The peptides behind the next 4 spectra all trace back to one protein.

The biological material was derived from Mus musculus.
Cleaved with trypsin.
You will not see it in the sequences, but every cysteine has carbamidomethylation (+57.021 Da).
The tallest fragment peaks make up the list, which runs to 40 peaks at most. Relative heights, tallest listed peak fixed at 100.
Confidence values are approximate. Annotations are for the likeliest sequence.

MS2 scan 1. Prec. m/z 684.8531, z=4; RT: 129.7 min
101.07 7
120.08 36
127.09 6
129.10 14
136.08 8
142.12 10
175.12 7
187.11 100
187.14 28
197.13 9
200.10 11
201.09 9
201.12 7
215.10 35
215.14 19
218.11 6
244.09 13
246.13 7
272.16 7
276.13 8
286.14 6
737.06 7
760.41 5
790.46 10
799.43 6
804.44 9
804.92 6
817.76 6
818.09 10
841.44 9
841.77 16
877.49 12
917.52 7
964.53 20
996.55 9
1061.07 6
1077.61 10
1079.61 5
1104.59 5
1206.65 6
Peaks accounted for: y1 = 175.12 | y7 = 790.46 | y8 = 877.49 | y9 = 964.53 | y10 = 1077.61 | y11 = 1206.65 | y14^2 = 804.44 | y16^2 = 917.52 | y18^2 = 996.55 | y19^2 = 1061.07 | y20^2 = 1104.59 | y21^3 = 760.41 | y23^3 = 817.76 | y24^3 = 841.44 | b2 = 215.10 | b3 = 286.14 | a2 = 187.11 | internal LS = 201.12 | internal AGD = 244.09 | internal SAL = 272.16 | y23^3 M+1 = 818.09
Top hit: DVAGDASESALLKCIELSSGSVKLMR (confidence 99%)

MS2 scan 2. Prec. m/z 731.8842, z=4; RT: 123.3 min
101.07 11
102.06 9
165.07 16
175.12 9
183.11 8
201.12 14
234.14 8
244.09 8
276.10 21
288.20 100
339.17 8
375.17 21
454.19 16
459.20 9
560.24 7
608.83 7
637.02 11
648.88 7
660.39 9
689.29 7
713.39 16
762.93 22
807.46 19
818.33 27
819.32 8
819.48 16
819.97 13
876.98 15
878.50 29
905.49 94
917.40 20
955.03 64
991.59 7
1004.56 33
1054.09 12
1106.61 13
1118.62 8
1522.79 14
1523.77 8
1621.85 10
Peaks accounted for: y1 = 175.12 | y2 = 288.20 | y12^2 = 648.88 | y13^2 = 713.39 | y14^2 = 762.93 | y16^2 = 876.98 | y17^2 = 905.49 | y18^2 = 955.03 | y18^3 = 637.02 | y19^2 = 1004.56 | y20^2 = 1054.09 | y21^2 = 1118.62 | b2 = 276.10 | b3 = 375.17 | b5 = 560.24 | b6 = 689.29 | b7 = 818.33 | b8 = 917.40 | immonium Q = 101.07 | immonium E = 102.06
Top hit: M(+15.99)QVNAEEVVVGDLVEIKGGDRVPADLR (confidence 99%)

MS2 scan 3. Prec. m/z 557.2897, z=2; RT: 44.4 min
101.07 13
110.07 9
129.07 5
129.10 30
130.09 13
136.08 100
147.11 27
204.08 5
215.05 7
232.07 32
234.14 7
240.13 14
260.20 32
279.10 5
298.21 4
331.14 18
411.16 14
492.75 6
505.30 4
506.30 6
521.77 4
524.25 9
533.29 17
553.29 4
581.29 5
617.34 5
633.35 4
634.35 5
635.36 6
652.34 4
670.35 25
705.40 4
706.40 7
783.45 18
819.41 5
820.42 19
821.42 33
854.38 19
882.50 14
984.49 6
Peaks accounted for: y1 = 147.11 | y2 = 260.20 | y5 = 533.29 | y6 = 670.35 | y8 = 882.50 | y9^2 = 521.77 | b2 = 232.07 | b3 = 331.14 | b5 = 581.29 | b8 = 854.38 | y1-H2O = 129.10 | y1-NH3 = 130.09 | y6-H2O = 652.34 | a2 = 204.08 | a5 = 553.29 | internal HGTD = 411.16 | immonium H = 110.07
Top hit: ACVIHGTDLK (confidence 99%)

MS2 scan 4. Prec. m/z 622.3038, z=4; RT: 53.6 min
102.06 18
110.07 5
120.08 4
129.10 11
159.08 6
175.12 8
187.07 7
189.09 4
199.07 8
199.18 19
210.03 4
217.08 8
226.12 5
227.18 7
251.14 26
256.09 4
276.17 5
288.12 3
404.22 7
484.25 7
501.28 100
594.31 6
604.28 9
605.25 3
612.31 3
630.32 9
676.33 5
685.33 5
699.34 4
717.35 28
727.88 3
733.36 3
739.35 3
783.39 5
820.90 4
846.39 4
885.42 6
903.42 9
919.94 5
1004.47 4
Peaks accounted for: y1 = 175.12 | y2 = 276.17 | y3 = 404.22 | y4 = 501.28 | y4^2 = 251.14 | y5 = 630.32 | y6 = 717.35 | y7 = 846.39 | y8 = 903.42 | y9 = 1004.47 | b2 = 227.18 | b7 = 739.35 | b13^2 = 685.33 | b16^2 = 820.90 | y4-NH3 = 484.25 | y5-H2O = 612.31 | y6-H2O = 699.34 | b13-H2O^2 = 676.33 | b14-NH3^2 = 733.36 | b15-H2O^2 = 783.39 | b18-H2O^2 = 919.94 | a2 = 199.18 | internal SA = 159.08 | internal GE = 187.07 | internal ES-CO = 189.09 | internal ES-H2O = 199.07 | internal ES = 217.08 | internal PQ = 226.12 | internal TGE = 288.12 | immonium E = 102.06 | immonium H = 110.07
Top hit: IISAHGCKVDNSSLTGESEPQTR (confidence 99%)

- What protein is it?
  Sodium/potassium-transporting ATPase subunit alpha-3 (Atp1a3, Q6PIC6).

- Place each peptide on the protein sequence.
  MQVNAEEVVVGDLVEIKGGDRVPADLR (168-194), IISAHGCKVDNSSLTGESEPQTR (195-217), DVAGDASESALLKCIELSSGSVKLMR (436-461), ACVIHGTDLK (652-661).

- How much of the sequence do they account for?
  Coverage: 86 of 1013 residues, 8%.